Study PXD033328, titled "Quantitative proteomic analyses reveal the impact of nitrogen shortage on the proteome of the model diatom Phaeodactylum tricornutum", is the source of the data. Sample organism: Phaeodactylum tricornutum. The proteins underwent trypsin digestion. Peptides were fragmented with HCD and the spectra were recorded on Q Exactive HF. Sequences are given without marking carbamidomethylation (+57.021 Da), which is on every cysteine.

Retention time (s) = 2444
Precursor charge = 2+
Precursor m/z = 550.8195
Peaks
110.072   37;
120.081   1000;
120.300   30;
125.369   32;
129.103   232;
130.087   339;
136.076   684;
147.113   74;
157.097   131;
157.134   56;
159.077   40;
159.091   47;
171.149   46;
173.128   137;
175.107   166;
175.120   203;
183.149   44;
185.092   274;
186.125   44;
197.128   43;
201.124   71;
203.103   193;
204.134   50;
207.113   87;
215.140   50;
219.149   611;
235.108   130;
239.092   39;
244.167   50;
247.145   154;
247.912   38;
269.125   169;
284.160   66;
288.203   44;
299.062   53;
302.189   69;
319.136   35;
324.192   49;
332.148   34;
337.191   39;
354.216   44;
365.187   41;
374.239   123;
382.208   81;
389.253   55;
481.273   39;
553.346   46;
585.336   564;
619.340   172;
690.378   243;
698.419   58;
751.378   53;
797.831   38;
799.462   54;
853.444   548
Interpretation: TTVTLPNGIGK (confident, 99%)
Modifications: none; Monoisotopic mass: 1099.6237 Da; Precursor error: +0.7 ppm; Explained intensity: 32%; Bonds covered: 7 of 10
Identified fragments: 129.103 y1-H2O, 130.087 y1-NH3, 147.113 y1, 175.107 a2, 185.092 b2-H2O, 186.125 y2-H2O, 203.103 b2, 204.134 y2, 269.125 int(PNG), 284.160 b3-H2O, 374.239 y4, 382.208 int(LPNG), 585.336 y6, 698.419 y7, 799.462 y8